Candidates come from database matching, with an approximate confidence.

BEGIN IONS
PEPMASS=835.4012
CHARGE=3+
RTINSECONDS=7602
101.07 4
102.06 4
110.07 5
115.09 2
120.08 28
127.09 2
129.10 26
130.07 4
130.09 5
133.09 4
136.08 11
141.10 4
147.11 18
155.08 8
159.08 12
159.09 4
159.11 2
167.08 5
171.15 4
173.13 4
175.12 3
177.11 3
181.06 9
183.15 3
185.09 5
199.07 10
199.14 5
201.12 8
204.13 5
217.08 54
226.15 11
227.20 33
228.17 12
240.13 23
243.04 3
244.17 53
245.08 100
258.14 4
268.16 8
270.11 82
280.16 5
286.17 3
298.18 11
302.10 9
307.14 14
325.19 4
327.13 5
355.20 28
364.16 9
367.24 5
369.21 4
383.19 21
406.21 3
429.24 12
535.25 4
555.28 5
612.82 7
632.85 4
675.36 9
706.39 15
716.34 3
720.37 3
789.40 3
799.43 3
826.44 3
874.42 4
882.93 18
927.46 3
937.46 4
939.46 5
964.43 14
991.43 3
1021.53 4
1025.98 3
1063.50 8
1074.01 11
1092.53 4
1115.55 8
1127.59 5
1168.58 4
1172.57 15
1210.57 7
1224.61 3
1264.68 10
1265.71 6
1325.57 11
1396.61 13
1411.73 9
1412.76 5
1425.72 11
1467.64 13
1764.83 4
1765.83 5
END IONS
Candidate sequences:
1. DELPGDLPSLAADFVEDK[Carbamidomethyl]EVC[Carbamidomethyl]K (60%)
2. DELPGDLPSLAADFVEDKE[Carbamidomethyl]VC[Carbamidomethyl]K (10%)
3. DELPGDLPSLAADFVE[Carbamidomethyl]DKEVC[Carbamidomethyl]K (10%)
4. DELPGDLPSLAADFVED[Carbamidomethyl]KEVC[Carbamidomethyl]K (5%)
Localization is not certain.
Species: Canis lupus | Neutral mass: 2503.182 Da
Labelled peaks (top candidate): 102.06 [imm(E)], 120.08 [imm(F)], 129.10 [y1-18], 130.09 [y1-17], 147.11 [y1], 217.08 [a2], 245.08 [b2], 268.16 [int LPG], 270.11 [int PGD], 280.16 [int LPS-18], 298.18 [int LPS], 307.14 [y2], 369.21 [int PSLA], 383.19 [int LPGD], 406.21 [y3], 535.25 [y4], 716.34 [y19^3], 720.37 [y5], 874.42 [y15-17^2], 882.93 [y15^2], 939.46 [y16^2], 964.43 [y7], 1063.50 [y8], 1074.01 [y19^2], 1210.57 [y9], 1325.57 [y10], 1396.61 [y11], 1467.64 [y12], 1764.83 [y15], 1765.83 [y15 13C]

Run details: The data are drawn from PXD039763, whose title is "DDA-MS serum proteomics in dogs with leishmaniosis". In terms of species, the sample is from Canis lupus familiaris. Sample details: material: serum; extract: SCX elution 100 mM NH4HCO3. Proteolysis was carried out with trypsin. Note that the instrument was Q Exactive.